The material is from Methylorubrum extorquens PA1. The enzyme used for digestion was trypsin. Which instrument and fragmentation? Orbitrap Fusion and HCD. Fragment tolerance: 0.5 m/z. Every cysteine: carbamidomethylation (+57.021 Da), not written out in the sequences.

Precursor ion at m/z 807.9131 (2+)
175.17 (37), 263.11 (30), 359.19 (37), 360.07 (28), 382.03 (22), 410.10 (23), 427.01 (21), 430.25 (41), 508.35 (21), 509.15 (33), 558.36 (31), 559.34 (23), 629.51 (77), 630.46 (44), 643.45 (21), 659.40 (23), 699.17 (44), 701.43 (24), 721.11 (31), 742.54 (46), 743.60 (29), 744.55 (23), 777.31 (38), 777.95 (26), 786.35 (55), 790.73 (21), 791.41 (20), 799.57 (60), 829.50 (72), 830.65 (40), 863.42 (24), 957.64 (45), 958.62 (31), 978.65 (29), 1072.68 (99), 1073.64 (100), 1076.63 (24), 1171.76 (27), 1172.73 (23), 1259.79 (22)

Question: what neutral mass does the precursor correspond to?
1613.812 Da; that is (m/z − 1.00728) times 2.

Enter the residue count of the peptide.
16 residues.

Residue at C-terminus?
R, arginine.

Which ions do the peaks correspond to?
175.17 [y1] | 359.19 [y3] | 430.25 [y4] | 558.36 [y5] | 629.51 [y6] | 742.54 [y7] | 829.50 [y8] | 957.64 [y9] | 1072.68 [y10] | 1171.76 [y11] | 786.35 [b8] | 830.65 [y8 isotope] | 958.62 [y9 isotope] | 1172.73 [y11 isotope]

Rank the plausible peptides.
AGNNSVDQSIAQAALR
Certainty: near certain
Other contenders: nothing close